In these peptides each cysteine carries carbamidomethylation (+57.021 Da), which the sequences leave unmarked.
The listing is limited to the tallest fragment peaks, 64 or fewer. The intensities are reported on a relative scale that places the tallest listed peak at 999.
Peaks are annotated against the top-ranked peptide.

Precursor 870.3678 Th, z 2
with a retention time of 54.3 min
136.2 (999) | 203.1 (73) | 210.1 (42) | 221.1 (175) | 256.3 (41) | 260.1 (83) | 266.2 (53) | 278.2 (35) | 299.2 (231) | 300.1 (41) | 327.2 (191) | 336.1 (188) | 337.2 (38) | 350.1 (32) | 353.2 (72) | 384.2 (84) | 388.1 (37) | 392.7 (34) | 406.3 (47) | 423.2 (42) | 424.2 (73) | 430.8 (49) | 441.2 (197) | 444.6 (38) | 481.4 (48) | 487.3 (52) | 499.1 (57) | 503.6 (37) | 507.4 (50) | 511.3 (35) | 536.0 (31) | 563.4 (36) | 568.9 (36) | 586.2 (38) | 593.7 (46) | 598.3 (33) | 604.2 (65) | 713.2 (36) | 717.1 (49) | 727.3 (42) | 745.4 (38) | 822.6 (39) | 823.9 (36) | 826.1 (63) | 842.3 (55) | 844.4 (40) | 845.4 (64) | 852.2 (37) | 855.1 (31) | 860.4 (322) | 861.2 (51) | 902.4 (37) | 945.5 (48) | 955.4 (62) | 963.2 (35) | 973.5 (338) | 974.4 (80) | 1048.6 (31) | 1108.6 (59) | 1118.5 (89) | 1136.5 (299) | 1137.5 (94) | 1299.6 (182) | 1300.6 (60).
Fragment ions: 221.1 -> y2 +DS | 278.2 -> y3 +G | 441.2 -> y4 +Y | 604.2 -> y5 +Y | 266.2 -> b3 +AGH | 353.2 -> b4 +S | 424.2 -> b5 +A | 511.3 -> b6 +S | 598.3 -> b7 +S | 745.4 -> b8 +F | 860.4 -> b9 +D | 973.5 -> b10 +I | 1136.5 -> b11 +Y | 1299.6 -> b12 +Y | 203.1 -> y2-H2O | 260.1 -> y3-H2O | 423.2 -> y4-H2O | 586.2 -> y5-H2O | 406.3 -> b5-H2O | 727.3 -> b8-H2O | 842.3 -> b9-H2O | 955.4 -> b10-H2O | 1118.5 -> b11-H2O | 945.5 -> a10 | 136.2 -> imm. Y | 861.2 -> b9+i | 974.4 -> b10+i | 1137.5 -> b11+i | 1300.6 -> b12+i
Top hit: AGHSASSFDIYYYGDS, 0.99
Mods: none
Formula: C78H102N18O28
Monoisotopic mass: 1738.7111 Da
Error: +5.7 ppm
Explained intensity: 65%
Neutral mass: 1738.721 Da
Residues whose order the peaks leave open: A1-H3, D15-S16

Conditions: The sample originates from Sus scrofa domesticus. Recorded for this sample: strain: Duroc; material: seminal plasma extracellular vesicles; method: nano-LC C18, Orbitrap Fusion Lumos, positive mode, data-dependent acquisition. Enzyme: trypsin. The fragmentation method was HCD. Low-resolution MS/MS; allow 0.5 m/z on fragment masses.